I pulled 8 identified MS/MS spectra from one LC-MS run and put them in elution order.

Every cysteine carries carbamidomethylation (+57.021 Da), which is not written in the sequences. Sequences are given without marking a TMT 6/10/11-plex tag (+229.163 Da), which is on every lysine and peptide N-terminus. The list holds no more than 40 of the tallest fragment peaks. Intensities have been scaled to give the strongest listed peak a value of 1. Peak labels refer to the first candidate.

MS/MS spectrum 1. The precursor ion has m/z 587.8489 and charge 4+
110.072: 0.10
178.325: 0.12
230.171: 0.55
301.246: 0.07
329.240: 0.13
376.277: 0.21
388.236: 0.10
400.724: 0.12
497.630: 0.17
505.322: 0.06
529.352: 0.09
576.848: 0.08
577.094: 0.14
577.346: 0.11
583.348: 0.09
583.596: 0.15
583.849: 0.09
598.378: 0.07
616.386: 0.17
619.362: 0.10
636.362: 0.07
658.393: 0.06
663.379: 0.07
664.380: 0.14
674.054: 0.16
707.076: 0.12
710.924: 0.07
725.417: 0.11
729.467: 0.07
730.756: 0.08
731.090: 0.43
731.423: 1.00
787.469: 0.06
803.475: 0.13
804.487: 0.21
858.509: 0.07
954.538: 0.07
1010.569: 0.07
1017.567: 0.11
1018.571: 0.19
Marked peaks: y(1) +K = 376.277; y(2) +E = 505.322; y(3) +N = 619.362; y(4)^2+ +R = 388.236; y(8)^3+ = 497.630; y(12)^3+ = 636.362; y(13)^2+ +I = 1010.569; y(13)^3+ = 674.054; b(1) +V = 329.240; b(3) +IS = 529.352; b(4) +S = 616.386; b(5) +I = 729.467; b(6) +E = 858.509; b(10)^2+ = 787.469; b(11)^3+ +R = 577.346; b(4)-H2O = 598.378; a(1) = 301.246; prec-H2O^4+ = 583.348; prec-NH3^4+ = 583.596; cleaved tag = 230.171; prec-NH3^4+ isotope = 583.849
ID: VISSIEQKTERNEK (confidence 99%)
PTMs: only the fixed ones | Theoretical neutral mass: 2347.3680 Da | Protein match: 14-3-3 protein beta/alpha (YWHAB, P31946) | Protein's organism: Homo sapiens | Neutral mass: 2347.366 Da | Order not shown by the fragments: Q7-E10

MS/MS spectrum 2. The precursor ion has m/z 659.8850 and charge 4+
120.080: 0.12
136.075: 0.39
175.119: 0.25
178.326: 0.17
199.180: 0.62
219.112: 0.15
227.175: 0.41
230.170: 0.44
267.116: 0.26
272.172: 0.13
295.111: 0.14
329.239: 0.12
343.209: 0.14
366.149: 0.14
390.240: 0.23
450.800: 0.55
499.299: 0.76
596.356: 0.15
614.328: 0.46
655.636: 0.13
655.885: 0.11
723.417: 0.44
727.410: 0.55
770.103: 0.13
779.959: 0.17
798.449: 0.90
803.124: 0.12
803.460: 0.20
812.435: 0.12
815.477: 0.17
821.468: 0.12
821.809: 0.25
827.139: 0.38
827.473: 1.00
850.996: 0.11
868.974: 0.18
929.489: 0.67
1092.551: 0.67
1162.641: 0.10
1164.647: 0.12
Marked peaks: y(1) +R = 175.119; y(8)^2+ = 596.356; y(12)^2+ = 812.435; y(13)^2+ +L = 868.974; y(16)^3+ +VKD = 770.103; b(1) +V = 329.239; b(4)^2+ +VKD = 450.800; b(9)^2+ = 723.417; b(10)^2+ +L = 779.959; b(11)^2+ +A = 815.477; b(12)^2+ +A = 850.996; prec-NH3^4+ = 655.636; imm(F) = 120.080; cleaved tag = 230.170; prec-NH3^4+ isotope = 655.885
ID: VVKDLSSEELAAFQKER (confidence 99%)
PTMs: only the fixed ones | Theoretical neutral mass: 2635.5154 Da | Protein match: Large ribosomal subunit protein uL11m (MRPL11, Q9Y3B7) | Protein's organism: Homo sapiens | Neutral mass: 2635.511 Da | Order not shown by the fragments: V2-D4, S6-E9, F13-E16

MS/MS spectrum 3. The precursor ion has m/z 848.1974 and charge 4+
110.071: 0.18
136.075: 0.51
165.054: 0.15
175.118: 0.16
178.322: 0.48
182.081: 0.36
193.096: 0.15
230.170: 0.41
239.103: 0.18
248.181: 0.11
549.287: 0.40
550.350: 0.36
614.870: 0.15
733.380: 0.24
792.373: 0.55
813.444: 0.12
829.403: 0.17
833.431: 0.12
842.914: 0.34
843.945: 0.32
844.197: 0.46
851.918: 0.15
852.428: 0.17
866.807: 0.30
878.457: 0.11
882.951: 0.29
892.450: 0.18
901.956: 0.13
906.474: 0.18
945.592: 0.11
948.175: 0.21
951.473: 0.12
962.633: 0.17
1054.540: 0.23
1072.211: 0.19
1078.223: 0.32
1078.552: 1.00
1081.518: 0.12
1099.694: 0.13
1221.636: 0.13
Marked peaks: y(1) +R = 175.118; y(6) = 962.633; y(7) +H = 1099.694; y(7)^2+ = 550.350; y(8)^2+ +E = 614.870; y(11)^2+ +HME = 813.444; y(13)^2+ +GE = 906.474; y(18)^3+ = 866.807; b(3) +GFD = 549.287; b(5) +QD = 792.373; b(9)^2+ = 733.380; b(12)^2+ +IGE = 882.951; b(13)^2+ +H = 951.473; b(15)^2+ +ME = 1081.518; prec-NH3^4+ = 843.945; imm(H) = 110.071; cleaved tag = 230.170; prec-NH3^4+ isotope = 844.197
ID: GFDQDMANKIGEHMEEHGIKFIR (confidence 90%)
PTMs: only the fixed ones | Theoretical neutral mass: 3388.7629 Da | Protein match: Thioredoxin reductase 1, cytoplasmic (TXNRD1, Q16881) | Protein's organism: Homo sapiens | Neutral mass: 3388.760 Da | Order not shown by the fragments: G1-D3, Q4-D5, M6-K9, G11-E12, M14-E15, G18-I22

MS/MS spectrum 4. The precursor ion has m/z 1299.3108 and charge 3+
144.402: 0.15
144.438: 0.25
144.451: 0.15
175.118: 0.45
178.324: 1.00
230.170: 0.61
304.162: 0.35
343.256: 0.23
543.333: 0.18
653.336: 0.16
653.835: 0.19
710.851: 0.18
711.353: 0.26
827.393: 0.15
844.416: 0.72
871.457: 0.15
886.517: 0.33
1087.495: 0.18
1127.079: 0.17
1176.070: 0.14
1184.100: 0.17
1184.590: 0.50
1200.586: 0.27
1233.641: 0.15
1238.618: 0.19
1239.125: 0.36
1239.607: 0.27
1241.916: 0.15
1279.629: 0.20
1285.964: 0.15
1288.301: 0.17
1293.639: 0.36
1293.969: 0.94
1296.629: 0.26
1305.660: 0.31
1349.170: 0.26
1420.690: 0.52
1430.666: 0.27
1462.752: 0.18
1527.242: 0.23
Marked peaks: y(1) +R = 175.118; y(2) +E = 304.162; y(7) = 844.416; y(9) +NE = 1087.495; y(10) +L = 1200.586; y(12) +TE = 1430.666; y(20)^2+ = 1238.618; b(1) +L = 343.256; b(3) +AE = 543.333; b(6) +QAE = 871.457; b(9) +RYD = 1305.660; b(9)^2+ = 653.336; b(10) +D = 1420.690; b(10)^2+ = 710.851; b(16)^2+ = 1127.079; b(17)^2+ +N = 1184.100; b(18)^2+ +V = 1233.641; y(7)-NH3 = 827.393; prec-NH3^3+ = 1293.639; cleaved tag = 230.170; b(9)^2+ isotope = 653.835; b(10)^2+ isotope = 711.353; y(20)^2+ isotope = 1239.125; prec-NH3^3+ isotope = 1293.969
ID: LAEQAERYDDMAAAMKNVTELNEPLSNEER (confidence 90%)
PTMs: only the fixed ones | Theoretical neutral mass: 3894.9134 Da | Protein match: 14-3-3 protein gamma (YWHAG, P61981) | Protein's organism: Homo sapiens | Neutral mass: 3894.911 Da | Order not shown by the fragments: A2-E3, Q4-E6, R7-D9, M11-K16, T19-E20, N22-E23, P24-E28

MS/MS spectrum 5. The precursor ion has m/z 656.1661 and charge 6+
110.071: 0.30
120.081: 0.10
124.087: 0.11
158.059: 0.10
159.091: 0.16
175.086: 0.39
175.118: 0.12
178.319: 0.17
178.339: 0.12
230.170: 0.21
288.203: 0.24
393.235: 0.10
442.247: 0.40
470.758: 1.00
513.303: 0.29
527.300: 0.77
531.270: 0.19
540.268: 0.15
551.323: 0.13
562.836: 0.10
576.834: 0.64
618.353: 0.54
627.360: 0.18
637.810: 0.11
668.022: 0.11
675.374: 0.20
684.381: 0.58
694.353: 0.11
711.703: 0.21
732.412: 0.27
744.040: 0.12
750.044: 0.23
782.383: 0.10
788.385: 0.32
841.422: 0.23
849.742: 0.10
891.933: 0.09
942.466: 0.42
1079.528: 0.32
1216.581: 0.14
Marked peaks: y(1) +R = 175.118; y(2) +L = 288.203; y(5) +YNE = 694.353; y(6) +F = 841.422; y(7) +T = 942.466; y(8) +H = 1079.528; y(8)^2+ = 540.268; y(9) +H = 1216.581; y(13)^3+ = 668.022; b(1) +Y = 393.235; b(4) +PIE = 732.412; b(8)^2+ = 576.834; b(9)^2+ +T = 627.360; b(10)^2+ +N = 684.381; b(9)-H2O^2+ = 618.353; b(10)-H2O^2+ = 675.374; imm(H) = 110.071; imm(F) = 120.081; imm(W) = 159.091; cleaved tag = 230.170
ID: YPIEHGIITNWDDM(ox)EKIWHHTFYNELR (confidence 98%)
PTMs: oxidation on M14 | Theoretical neutral mass: 3930.9558 Da | Neutral mass: 3930.953 Da | Order not shown by the fragments: P2-E4, H5-I8, W11-M14, E15-W18, Y23-E25

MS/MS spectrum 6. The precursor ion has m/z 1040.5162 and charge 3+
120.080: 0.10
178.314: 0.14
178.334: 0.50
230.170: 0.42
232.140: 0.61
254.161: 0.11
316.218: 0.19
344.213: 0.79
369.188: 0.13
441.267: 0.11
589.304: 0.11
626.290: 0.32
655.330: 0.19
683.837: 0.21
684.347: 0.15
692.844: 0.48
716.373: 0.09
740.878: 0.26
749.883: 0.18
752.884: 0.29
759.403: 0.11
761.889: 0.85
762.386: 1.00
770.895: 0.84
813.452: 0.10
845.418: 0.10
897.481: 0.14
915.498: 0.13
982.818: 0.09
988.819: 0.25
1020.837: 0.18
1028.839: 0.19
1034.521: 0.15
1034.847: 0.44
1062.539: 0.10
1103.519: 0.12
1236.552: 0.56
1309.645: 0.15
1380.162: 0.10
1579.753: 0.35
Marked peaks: y(2) +GR = 232.140; y(8) = 915.498; y(14)^2+ = 770.895; b(1) +N = 344.213; b(2) +P = 441.267; b(6) = 813.452; b(12) = 1579.753; y(8)-H2O = 897.481; y(14)-H2O^2+ = 761.889; y(14)-NH3^2+ = 762.386; y(25)-NH3^2+ = 1380.162; a(1) = 316.218; prec-H2O^3+ = 1034.521; prec-NH3^3+ = 1034.847; internal PR = 254.161; internal DPR = 369.188; internal PRDAAD = 626.290; imm(F) = 120.080; cleaved tag = 230.170
ID: NPPGFAFVEFEDPRDAADAVRELDGR (confidence 90%)
PTMs: only the fixed ones | Theoretical neutral mass: 3118.5311 Da | Protein match: Serine/arginine-rich splicing factor 3 (SRSF3, P84103) | Protein's organism: Homo sapiens | Neutral mass: 3118.527 Da | Order not shown by the fragments: P3-A6, F7-D12, P13-D18, A19-D24, G25-R26

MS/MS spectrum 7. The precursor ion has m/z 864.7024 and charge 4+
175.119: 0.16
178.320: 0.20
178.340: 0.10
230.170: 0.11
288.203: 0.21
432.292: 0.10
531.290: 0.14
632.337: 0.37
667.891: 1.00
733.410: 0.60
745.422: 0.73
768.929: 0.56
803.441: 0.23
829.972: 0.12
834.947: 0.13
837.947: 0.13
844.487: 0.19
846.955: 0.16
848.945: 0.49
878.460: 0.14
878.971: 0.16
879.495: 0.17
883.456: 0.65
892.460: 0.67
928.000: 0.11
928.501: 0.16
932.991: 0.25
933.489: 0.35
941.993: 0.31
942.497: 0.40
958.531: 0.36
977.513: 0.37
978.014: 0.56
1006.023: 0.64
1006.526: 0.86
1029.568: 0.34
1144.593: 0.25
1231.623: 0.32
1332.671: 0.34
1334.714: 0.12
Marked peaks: y(1) +R = 175.119; y(2) +L = 288.203; y(4) +NE = 531.290; y(5) +T = 632.337; y(6) +L = 745.422; y(7) +V = 844.487; y(8) +N = 958.531; y(9) +A = 1029.568; y(10) +D = 1144.593; y(11) +S = 1231.623; y(12) +T = 1332.671; b(3)^2+ +IYK = 432.292; b(7)^2+ = 667.891; b(8)^2+ +M = 733.410; b(9)^2+ +A = 768.929; b(10)^2+ +C = 848.945; b(11)^2+ +S = 892.460; b(12)^2+ +V = 941.993; b(13)^2+ +A = 977.513; b(14)^2+ +G = 1006.023; b(11)-H2O^2+ = 883.456; b(12)-H2O^2+ = 932.991; b(12)-NH3^2+ = 933.489; cleaved tag = 230.170; b(12)^2+ isotope = 942.497; b(13)^2+ isotope = 978.014; b(14)^2+ isotope = 1006.526
ID: IYKLNEDMACSVAGITSDANVLTNELR (confidence 99%)
PTMs: only the fixed ones | Theoretical neutral mass: 3454.7842 Da | Protein match: Proteasome subunit alpha type-4 (PSMA4, P25789) | Protein's organism: Homo sapiens | Neutral mass: 3454.780 Da | Order not shown by the fragments: I1-K3, L4-D7, N24-E25

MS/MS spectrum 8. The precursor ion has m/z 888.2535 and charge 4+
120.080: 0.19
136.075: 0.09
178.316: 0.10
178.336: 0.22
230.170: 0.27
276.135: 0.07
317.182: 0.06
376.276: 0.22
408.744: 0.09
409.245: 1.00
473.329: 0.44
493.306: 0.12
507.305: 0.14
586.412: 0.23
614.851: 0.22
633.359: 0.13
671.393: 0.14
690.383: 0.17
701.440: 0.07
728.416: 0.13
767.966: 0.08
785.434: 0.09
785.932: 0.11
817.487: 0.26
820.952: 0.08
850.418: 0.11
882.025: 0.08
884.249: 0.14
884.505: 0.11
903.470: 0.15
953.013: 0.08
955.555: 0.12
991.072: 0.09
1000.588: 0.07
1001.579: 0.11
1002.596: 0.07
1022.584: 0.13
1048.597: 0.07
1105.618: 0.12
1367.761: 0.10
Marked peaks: y(1) +K = 376.276; y(2) +P = 473.329; y(3) +I = 586.412; y(4) +D = 701.440; y(9)^2+ = 767.966; y(11)^2+ +EV = 882.025; y(12)^2+ +F = 955.555; y(13)^2+ +A = 991.072; b(3) +KDD = 817.487; b(3)^2+ = 409.245; b(5)^2+ +PV = 507.305; b(7)^2+ +TN = 614.851; b(8)^2+ +L = 671.393; b(9)^2+ +N = 728.416; b(10)^2+ +N = 785.434; b(11)^2+ +A = 820.952; imm(F) = 120.080; imm(Y) = 136.075; cleaved tag = 230.170; b(10)^2+ isotope = 785.932
ID: KDDPVTNLNNAFEVAEKYLDIPK (confidence 99%)
PTMs: only the fixed ones | Theoretical neutral mass: 3548.9902 Da | Protein match: Alpha-actinin-4 (ACTN4, O43707) | Protein's organism: Homo sapiens | Neutral mass: 3548.985 Da | Order not shown by the fragments: K1-D3, P4-V5, T6-N7, E13-V14, A15-L19

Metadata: The sample derives from Homo sapiens. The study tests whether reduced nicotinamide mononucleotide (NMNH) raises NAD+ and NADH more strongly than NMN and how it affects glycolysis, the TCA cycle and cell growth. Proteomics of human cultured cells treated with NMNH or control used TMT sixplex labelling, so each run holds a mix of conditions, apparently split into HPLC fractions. Recorded for this sample: material: cultured cells. Proteins were subjected to digestion with trypsin. Acquired on Orbitrap Fusion Lumos with HCD.